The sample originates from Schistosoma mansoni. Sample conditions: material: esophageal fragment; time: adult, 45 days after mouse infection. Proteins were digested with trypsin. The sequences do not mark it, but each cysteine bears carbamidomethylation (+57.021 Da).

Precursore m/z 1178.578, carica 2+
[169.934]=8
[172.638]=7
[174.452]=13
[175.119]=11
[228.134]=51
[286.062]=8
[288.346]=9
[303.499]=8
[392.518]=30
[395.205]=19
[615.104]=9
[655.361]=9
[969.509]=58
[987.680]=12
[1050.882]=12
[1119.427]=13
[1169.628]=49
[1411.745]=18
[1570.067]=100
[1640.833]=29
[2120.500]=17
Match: INIEDMNDLESITGGVFIGYR [probable, 90%]
Elemental formula: C103H162N26O35S
Precursor neutral mass: 2355.141 Da
Order taken from the database: I1-N2, I3-M6, N7-D8, L9-E10, S11-I12, T13-V16, F17-I18, G19-Y20
Assigned peaks: y1 (175.119), y3 (395.205), y5 (655.361), y9 (969.509), y11 (1169.628), y13 (1411.745), y15 (1640.833), b2 (228.134)